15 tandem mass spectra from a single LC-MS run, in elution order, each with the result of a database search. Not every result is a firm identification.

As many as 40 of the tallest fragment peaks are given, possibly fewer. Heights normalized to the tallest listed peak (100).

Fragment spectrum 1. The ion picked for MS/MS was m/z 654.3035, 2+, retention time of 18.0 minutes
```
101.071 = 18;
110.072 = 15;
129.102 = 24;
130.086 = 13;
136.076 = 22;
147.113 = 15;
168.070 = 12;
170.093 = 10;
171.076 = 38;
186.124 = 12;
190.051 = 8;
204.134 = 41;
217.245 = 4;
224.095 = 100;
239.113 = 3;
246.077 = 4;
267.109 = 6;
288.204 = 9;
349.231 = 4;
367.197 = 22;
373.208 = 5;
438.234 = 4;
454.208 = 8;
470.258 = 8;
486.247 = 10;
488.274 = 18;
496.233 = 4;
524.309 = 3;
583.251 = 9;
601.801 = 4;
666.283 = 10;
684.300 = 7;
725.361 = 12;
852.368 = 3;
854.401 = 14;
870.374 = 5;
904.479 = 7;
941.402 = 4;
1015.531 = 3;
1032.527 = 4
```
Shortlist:
1. (+57.02)-ASTHETWAYGK [70%]
Peak labels: 101.071 (a1), 110.072 (immonium H), 129.102 (y1-H2O), 130.086 (y1-NH3), 136.076 (immonium Y), 147.113 (y1), 186.124 (y2-H2O), 204.134 (y2), 239.113 (int. TH), 267.109 (int. HE), 367.197 (y3), 438.234 (y4), 454.208 (b4), 496.233 (y8^2), 583.251 (b5), 666.283 (b6-H2O), 684.300 (b6), 725.361 (y6), 852.368 (b7-H2O), 854.401 (y7), 870.374 (b7), 941.402 (b8)

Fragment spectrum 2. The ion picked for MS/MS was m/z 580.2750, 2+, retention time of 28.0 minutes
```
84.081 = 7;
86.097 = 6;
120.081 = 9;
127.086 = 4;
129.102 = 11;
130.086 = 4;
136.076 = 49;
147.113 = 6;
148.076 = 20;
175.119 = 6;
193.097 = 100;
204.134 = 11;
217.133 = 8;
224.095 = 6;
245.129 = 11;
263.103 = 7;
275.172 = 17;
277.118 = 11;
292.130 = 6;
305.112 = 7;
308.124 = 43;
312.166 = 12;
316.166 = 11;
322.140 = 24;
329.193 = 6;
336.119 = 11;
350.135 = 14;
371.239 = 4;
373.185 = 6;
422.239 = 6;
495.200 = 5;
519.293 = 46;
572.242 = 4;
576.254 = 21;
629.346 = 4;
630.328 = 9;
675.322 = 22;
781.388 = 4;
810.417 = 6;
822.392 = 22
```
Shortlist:
1. (+57.02)-YEYQPFAGK [70%]
Peak labels: 84.081 (immonium K-NH3), 120.081 (immonium F), 129.102 (y1-H2O), 130.086 (y1-NH3), 136.076 (immonium Y), 147.113 (y1), 193.097 (a1), 204.134 (y2), 217.133 (int. PF-CO), 245.129 (int. PF), 275.172 (y3), 292.130 (int. YQ), 316.166 (int. PFA), 322.140 (a2), 350.135 (b2), 373.185 (int. QPF), 422.239 (y4), 519.293 (y5), 630.328 (y6-NH3), 810.417 (y7)

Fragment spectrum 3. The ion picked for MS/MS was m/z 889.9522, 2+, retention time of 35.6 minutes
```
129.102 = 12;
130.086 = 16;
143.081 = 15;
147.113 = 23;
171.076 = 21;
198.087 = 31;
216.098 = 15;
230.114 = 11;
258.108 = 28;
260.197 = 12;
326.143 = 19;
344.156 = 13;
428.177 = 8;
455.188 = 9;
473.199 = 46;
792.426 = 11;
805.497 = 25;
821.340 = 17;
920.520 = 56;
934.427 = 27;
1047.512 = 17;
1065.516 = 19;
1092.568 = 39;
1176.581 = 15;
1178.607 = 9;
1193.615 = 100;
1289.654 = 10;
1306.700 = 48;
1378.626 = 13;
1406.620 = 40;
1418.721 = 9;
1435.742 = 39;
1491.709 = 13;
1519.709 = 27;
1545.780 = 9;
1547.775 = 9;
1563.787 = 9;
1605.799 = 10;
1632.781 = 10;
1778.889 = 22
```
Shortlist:
1. (+57.02)-GTQEITGDDRFELIK [70%]
Peak labels: 129.102 (y1-H2O), 130.086 (y1-NH3), 147.113 (y1), 198.087 (b2-H2O), 216.098 (b2), 230.114 (int. TQ), 258.108 (int. QE), 260.197 (y2), 326.143 (b3-H2O), 344.156 (b3), 455.188 (b4-H2O), 473.199 (b4), 805.497 (y6), 920.520 (y7), 1092.568 (y9), 1176.581 (y10-NH3), 1193.615 (y10), 1306.700 (y11), 1378.626 (a12), 1406.620 (b12), 1418.721 (y12-NH3), 1435.742 (y12), 1491.709 (a13), 1519.709 (b13), 1545.780 (y13-H2O), 1563.787 (y13), 1632.781 (b14), 1778.889 (p)

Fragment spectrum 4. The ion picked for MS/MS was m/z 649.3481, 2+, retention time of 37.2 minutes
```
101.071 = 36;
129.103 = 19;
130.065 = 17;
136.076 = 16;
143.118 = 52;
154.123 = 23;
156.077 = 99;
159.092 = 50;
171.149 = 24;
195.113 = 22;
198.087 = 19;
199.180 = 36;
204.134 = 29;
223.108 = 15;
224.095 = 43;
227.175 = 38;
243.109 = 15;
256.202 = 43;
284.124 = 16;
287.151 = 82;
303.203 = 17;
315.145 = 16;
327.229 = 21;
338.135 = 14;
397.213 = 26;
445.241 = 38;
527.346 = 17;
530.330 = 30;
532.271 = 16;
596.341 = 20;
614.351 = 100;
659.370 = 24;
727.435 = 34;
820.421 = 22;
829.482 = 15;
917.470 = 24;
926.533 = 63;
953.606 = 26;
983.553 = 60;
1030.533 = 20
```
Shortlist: unidentified

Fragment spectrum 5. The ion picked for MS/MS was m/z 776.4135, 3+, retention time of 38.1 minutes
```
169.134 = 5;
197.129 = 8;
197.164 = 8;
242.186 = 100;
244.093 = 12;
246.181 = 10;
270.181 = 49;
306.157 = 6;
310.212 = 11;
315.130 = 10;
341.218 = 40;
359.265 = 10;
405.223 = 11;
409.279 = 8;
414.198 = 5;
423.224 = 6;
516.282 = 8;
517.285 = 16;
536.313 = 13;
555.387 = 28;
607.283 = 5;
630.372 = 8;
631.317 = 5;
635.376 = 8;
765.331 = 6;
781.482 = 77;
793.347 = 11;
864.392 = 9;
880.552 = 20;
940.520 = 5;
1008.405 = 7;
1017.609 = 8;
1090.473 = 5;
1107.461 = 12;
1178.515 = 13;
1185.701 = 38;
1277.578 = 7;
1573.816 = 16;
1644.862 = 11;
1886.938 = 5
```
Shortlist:
1. (+57.02)-VLAVNEAGESDPAHVPEPVLVK [70%]
Peak labels: 169.134 (int. VP-CO), 197.129 (int. VP), 242.186 (a2), 244.093 (int. NE), 246.181 (y2), 270.181 (b2), 306.157 (int. PAH), 310.212 (int. PVL), 315.130 (int. NEA), 341.218 (b3), 359.265 (y3), 405.223 (int. PAHV), 409.279 (int. PVLV), 414.198 (int. AVNE), 423.224 (int. VPEP), 555.387 (y5), 631.317 (int. PAHVPE), 635.376 (int. PEPVLV), 781.482 (y7), 880.552 (y8), 1017.609 (y9), 1185.701 (y11), 1573.816 (y15), 1644.862 (y16)

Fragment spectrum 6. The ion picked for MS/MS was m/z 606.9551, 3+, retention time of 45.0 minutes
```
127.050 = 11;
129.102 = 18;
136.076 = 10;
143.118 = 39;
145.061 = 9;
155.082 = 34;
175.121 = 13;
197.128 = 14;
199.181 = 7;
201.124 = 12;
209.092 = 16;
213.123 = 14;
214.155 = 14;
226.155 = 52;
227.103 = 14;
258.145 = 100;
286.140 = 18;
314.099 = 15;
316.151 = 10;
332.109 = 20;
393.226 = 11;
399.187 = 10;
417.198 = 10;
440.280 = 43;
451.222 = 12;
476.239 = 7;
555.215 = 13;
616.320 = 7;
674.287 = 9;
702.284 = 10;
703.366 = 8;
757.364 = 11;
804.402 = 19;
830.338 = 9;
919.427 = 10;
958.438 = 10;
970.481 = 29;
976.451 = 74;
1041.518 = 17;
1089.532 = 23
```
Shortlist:
1. (+57.02)-DLESDIIGDTSGHFQK [35%]
Peak labels: 129.102 (y1-H2O), 145.061 (a1), 258.145 (a2), 286.140 (b2), 314.099 (int. ESD-H2O), 316.151 (int. SDI), 332.109 (int. ESD), 616.320 (y5), 804.402 (y7), 919.427 (y8), 958.438 (y9-H2O), 976.451 (y9), 1089.532 (y10)

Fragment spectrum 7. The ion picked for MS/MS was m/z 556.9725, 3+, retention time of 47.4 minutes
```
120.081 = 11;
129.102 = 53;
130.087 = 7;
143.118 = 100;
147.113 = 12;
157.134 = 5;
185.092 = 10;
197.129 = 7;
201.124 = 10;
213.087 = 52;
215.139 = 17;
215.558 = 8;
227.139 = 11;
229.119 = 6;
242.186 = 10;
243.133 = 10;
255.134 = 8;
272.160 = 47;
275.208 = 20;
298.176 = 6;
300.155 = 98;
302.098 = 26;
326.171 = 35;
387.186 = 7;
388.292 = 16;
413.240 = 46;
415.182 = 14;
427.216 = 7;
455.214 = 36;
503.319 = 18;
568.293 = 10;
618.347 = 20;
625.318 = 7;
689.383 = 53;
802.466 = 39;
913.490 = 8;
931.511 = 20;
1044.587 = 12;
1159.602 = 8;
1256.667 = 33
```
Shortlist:
1. (+57.02)-LEIPDLELADDLKK [75%]
Peak labels: 129.102 (y1-H2O), 130.087 (y1-NH3), 143.118 (a1), 147.113 (y1), 185.092 (int. PD-CO), 201.124 (int. DL-CO), 213.087 (int. PD), 215.139 (int. EI-CO), 229.119 (int. DL), 242.186 (int. LK), 243.133 (int. EI), 272.160 (a2), 275.208 (y2), 300.155 (b2), 302.098 (int. ADD), 326.171 (int. IPD), 388.292 (y3), 413.240 (b3), 415.182 (int. LADD), 455.214 (int. EIPD), 503.319 (y4), 568.293 (int. PDLEL), 618.347 (y5), 625.318 (b5), 689.383 (y6), 802.466 (y7), 913.490 (y8-H2O), 931.511 (y8), 1044.587 (y9), 1256.667 (y11)

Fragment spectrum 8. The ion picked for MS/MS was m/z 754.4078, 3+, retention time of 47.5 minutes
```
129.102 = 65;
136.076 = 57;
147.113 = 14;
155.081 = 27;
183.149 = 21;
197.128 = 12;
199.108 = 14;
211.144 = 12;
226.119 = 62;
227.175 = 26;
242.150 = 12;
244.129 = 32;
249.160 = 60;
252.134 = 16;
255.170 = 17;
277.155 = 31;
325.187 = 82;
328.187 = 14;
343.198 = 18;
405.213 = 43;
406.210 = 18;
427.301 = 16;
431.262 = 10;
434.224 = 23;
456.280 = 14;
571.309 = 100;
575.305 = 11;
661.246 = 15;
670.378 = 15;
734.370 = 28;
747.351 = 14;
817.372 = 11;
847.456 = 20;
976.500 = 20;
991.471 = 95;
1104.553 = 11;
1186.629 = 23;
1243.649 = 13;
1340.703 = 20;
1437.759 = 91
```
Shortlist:
1. (+57.02)-VSVLDVPGPPGPIEISNVSAEK [75%]
Peak labels: 129.102 (a1), 147.113 (y1), 155.081 (int. PG), 183.149 (int. PI-CO), 197.128 (int. VP), 211.144 (int. PI), 226.119 (b2-H2O), 244.129 (b2), 252.134 (int. PGP), 325.187 (b3-H2O), 328.187 (int. VLD), 343.198 (b3), 406.210 (int. PGPPG), 434.224 (y4), 456.280 (b4), 571.309 (b5), 670.378 (b6), 734.370 (y7), 847.456 (y8), 976.500 (y9), 1186.629 (y11), 1243.649 (y12), 1340.703 (y13), 1437.759 (y14)

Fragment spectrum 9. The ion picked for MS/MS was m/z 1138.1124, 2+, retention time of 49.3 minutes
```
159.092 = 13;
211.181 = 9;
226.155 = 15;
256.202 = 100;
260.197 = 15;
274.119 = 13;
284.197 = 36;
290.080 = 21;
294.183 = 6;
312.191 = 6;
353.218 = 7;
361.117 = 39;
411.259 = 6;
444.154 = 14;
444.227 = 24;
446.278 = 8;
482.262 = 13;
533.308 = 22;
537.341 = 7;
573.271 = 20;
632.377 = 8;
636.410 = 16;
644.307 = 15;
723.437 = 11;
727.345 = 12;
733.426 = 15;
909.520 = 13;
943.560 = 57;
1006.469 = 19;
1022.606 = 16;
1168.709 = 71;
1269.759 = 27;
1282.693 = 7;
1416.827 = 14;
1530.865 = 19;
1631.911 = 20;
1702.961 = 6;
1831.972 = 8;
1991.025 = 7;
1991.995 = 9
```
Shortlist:
1. (+57.02)-LIC(+57.02)EATNFTPKPITVSWLK [70%]
Peak labels: 159.092 (immonium W), 226.155 (int. PK), 256.202 (a2), 260.197 (y2), 274.119 (int. SW), 284.197 (b2), 290.080 (int. C(+57.02)E), 294.183 (int. PIT-H2O), 312.191 (int. PIT), 361.117 (int. C(+57.02)EA), 411.259 (int. PITV), 444.227 (b3), 446.278 (y3), 533.308 (y4), 537.341 (int. PKPIT), 573.271 (b4), 632.377 (y5), 636.410 (int. PKPITV), 644.307 (b5), 727.345 (b6-H2O), 733.426 (y6), 943.560 (y8), 1006.469 (b8), 1168.709 (y10), 1269.759 (y11), 1416.827 (y12), 1530.865 (y13), 1631.911 (y14), 1702.961 (y15)

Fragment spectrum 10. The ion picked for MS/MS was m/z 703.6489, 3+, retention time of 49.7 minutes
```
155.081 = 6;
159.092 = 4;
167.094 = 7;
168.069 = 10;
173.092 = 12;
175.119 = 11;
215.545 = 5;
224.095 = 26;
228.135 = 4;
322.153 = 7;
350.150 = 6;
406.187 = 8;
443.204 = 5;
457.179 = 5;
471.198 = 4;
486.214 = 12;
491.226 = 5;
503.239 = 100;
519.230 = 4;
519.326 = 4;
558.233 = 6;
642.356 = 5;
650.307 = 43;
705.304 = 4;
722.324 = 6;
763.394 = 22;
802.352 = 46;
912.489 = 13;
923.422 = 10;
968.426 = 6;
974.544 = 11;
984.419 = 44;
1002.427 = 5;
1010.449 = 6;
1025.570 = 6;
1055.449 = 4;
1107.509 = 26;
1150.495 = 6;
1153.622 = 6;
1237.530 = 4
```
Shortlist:
1. (+57.02)-EAPFTHFDPSC(+57.02)LFPAC(+57.02)R [60%]
2. EAPFTH(+57.02)FDPSC(+57.02)LFPAC(+57.02)R [15%]
Peak labels for the leading candidate: 175.119 (y1), 406.187 (y3), 486.214 (y4-NH3), 503.239 (y4), 650.307 (y5), 722.324 (b6-H2O), 763.394 (y6), 923.422 (y7), 984.419 (b8-H2O), 1002.427 (b8), 1010.449 (y8), 1107.509 (y9)

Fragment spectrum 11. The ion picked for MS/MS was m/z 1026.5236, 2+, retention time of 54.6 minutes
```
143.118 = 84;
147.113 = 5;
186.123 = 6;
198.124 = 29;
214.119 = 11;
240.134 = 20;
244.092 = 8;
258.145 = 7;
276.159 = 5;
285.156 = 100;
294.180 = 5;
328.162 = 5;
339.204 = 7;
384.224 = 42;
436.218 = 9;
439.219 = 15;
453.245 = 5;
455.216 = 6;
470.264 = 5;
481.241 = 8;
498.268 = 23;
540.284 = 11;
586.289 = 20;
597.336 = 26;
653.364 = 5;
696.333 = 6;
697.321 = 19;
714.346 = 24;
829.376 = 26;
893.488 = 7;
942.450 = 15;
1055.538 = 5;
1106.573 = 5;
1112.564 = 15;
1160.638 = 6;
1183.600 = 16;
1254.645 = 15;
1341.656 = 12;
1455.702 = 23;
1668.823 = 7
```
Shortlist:
1. (+57.02)-INVNVNSAAGLLDQFYEK [70%]
Peak labels: 143.118 (a1), 147.113 (y1), 186.123 (int. NV-CO), 214.119 (int. NV), 244.092 (int. DQ), 258.145 (y2-H2O), 276.159 (y2), 285.156 (b2), 328.162 (int. NVN), 384.224 (b3), 439.219 (y3), 470.264 (int. LLDQ), 481.241 (b4-NH3), 498.268 (b4), 586.289 (y4), 597.336 (b5), 696.333 (y5-H2O), 697.321 (y5-NH3), 714.346 (y5), 829.376 (y6), 942.450 (y7), 1055.538 (y8), 1112.564 (y9), 1183.600 (y10), 1254.645 (y11), 1341.656 (y12), 1455.702 (y13), 1668.823 (y15)

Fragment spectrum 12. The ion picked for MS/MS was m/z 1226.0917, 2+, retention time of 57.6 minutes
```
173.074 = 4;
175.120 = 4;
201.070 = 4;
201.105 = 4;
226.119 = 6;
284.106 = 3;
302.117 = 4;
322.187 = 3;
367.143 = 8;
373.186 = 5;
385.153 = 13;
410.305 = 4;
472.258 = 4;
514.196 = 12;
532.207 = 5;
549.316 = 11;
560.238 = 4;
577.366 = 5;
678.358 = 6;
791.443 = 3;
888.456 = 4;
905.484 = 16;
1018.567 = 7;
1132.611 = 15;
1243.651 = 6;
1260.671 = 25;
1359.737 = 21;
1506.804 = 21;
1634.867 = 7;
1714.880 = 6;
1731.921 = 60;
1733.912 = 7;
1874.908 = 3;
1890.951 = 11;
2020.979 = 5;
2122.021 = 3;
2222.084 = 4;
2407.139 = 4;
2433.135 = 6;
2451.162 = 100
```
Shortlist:
1. M(+15.99)VT(-18.01)TEC(+57.02)PQFVQNINIENLFR [65%]
2. M(+15.99)VTT(-18.01)EC(+57.02)PQFVQNINIENLFR [20%]
Protein: Protein S100-A8 (S100a8, P27005); Location: 37-56
Peak labels for the leading candidate: 175.120 (y1), 226.119 (int. PQ), 322.187 (y2), 373.186 (int. PQF), 472.258 (int. PQFV), 549.316 (y4), 560.238 (b5), 678.358 (y5), 791.443 (y6), 888.456 (y7-NH3), 905.484 (y7), 1018.567 (y8), 1132.611 (y9), 1243.651 (y10-NH3), 1260.671 (y10), 1359.737 (y11), 1506.804 (y12), 1634.867 (y13), 1714.880 (y14-NH3), 1731.921 (y14), 1874.908 (y15-NH3), 2020.979 (y16), 2122.021 (y17)

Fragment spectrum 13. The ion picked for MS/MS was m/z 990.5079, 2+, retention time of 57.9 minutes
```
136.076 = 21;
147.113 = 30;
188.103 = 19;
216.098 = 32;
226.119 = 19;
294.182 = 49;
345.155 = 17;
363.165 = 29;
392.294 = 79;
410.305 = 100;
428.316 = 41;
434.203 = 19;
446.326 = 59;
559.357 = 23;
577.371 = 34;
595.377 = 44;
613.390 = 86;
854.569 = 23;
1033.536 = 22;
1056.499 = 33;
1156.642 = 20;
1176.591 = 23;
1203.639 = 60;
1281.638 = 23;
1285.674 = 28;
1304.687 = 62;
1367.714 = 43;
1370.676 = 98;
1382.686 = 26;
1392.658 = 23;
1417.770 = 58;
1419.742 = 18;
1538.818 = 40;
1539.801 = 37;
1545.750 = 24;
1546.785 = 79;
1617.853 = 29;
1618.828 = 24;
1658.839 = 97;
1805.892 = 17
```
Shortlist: unknown

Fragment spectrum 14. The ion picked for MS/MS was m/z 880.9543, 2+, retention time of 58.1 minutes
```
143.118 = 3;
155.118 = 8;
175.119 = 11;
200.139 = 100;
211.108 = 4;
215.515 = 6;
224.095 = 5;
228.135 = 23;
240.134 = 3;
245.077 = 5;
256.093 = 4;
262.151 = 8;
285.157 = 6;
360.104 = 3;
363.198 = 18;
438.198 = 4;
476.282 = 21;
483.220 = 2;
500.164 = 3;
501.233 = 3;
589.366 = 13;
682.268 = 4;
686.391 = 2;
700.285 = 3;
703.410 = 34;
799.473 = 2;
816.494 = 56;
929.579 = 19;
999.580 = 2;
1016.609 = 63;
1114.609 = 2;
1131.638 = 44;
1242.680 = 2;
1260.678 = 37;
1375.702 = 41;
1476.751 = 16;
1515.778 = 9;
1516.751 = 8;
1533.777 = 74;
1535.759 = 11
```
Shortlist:
1. (+57.02)-GLGTDEDSILNLLTSR [60%]
Peak labels: 175.119 (y1), 200.139 (a2), 228.135 (b2), 245.077 (int. DE), 262.151 (y2), 285.157 (b3), 360.104 (int. DED), 363.198 (y3), 476.282 (y4), 483.220 (b5-H2O), 501.233 (b5), 589.366 (y5), 703.410 (y6), 799.473 (y7-NH3), 816.494 (y7), 929.579 (y8), 999.580 (y9-NH3), 1016.609 (y9), 1114.609 (y10-NH3), 1131.638 (y10), 1242.680 (y11-H2O), 1260.678 (y11), 1375.702 (y12), 1476.751 (y13), 1515.778 (y14-H2O), 1516.751 (y14-NH3), 1533.777 (y14)

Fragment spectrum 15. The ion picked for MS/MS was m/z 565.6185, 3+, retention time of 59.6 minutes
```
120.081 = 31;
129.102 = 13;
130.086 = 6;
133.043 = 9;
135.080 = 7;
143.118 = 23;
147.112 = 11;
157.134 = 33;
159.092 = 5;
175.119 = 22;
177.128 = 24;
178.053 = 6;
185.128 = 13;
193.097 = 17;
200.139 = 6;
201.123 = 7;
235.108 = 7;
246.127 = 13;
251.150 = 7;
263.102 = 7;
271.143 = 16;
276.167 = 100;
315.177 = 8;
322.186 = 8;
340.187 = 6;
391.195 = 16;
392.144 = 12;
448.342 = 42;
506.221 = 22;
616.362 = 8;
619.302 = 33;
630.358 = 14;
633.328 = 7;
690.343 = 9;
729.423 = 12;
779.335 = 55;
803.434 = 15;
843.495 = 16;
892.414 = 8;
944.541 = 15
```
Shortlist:
1. (+57.02)-LKDFELLC(+57.02)LDDTR [55%]
2. LKDFE(+57.02)LLC(+57.02)LDDTR [5%]
Peak labels for the leading candidate: 120.081 (immonium F), 133.043 (immonium C(cam)), 143.118 (a1), 175.119 (y1), 235.108 (int. DF-CO), 263.102 (int. DF), 276.167 (y2), 391.195 (y3), 392.144 (int. DFE), 506.221 (y4), 619.302 (y5), 690.343 (b5), 779.335 (y6), 803.434 (b6), 892.414 (y7)

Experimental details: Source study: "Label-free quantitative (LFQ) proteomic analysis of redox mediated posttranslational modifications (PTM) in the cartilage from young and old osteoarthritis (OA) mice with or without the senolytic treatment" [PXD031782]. The sample analysed here came from Mus musculus. The sample: strain: C57BL/6; material: knee joint cartilage; health: osteoarthritis (anterior cruciate ligament transection). The digest was prepared with trypsin. Instrument: Q Exactive HF.